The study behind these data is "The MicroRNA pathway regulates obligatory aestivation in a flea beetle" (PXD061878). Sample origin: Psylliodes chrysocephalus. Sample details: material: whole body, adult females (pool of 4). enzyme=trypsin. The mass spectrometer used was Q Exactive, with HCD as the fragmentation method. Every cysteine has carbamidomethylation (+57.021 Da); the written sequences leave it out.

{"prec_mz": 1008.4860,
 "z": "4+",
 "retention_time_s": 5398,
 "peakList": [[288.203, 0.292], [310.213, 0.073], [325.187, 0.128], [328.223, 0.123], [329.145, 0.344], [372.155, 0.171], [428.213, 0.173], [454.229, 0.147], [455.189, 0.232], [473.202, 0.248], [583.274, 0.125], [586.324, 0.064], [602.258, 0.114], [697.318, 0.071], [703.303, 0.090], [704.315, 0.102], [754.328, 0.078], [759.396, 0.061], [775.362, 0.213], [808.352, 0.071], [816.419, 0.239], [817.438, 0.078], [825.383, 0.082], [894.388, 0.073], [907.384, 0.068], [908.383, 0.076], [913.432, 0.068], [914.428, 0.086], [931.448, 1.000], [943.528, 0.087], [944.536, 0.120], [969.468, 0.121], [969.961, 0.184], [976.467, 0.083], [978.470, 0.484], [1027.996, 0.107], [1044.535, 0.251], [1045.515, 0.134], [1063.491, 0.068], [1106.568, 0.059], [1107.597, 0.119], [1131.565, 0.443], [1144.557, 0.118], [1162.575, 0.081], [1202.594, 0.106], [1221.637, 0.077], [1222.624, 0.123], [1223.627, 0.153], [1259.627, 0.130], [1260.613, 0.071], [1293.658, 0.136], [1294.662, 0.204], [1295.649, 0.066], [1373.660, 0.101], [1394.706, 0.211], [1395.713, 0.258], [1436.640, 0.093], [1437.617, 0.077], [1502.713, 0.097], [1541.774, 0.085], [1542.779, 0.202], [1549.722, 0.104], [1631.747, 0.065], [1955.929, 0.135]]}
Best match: LLTLSSDMDSVCNIVNDVVPNLEENGASIN[Deamidated]GNELDLR, firm, 99%
Modified residues: deamidation on N30
Formula: C167H276N46O65S2
Calculated mass: 4029.9147 Da
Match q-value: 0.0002
Neutral mass: 4029.915 Da
Peak labels: 288.203 = y2; 310.213 = b3-H2O; 325.187 = internal PNL; 328.223 = b3; 329.145 = internal VND; 428.213 = internal VNDV; 454.229 = internal PNLE; 583.274 = internal PNLEE; 697.318 = internal PNLEEN; 759.396 = y6; 816.419 = y7; 913.432 = y8-H2O; 914.428 = y8-NH3; 931.448 = y8; 969.468 = y18-H2O++; 969.961 = y18-NH3++; 976.467 = b9; 978.470 = y18++; 1027.996 = y19++; 1044.535 = y9; 1063.491 = b10; 1131.565 = y10; 1144.557 = b11-H2O; 1162.575 = b11; 1202.594 = y11; 1259.627 = y12; 1373.660 = y13; 1436.640 = b13; 1502.713 = y14; 1549.722 = b14; 1631.747 = y15; 1955.929 = y18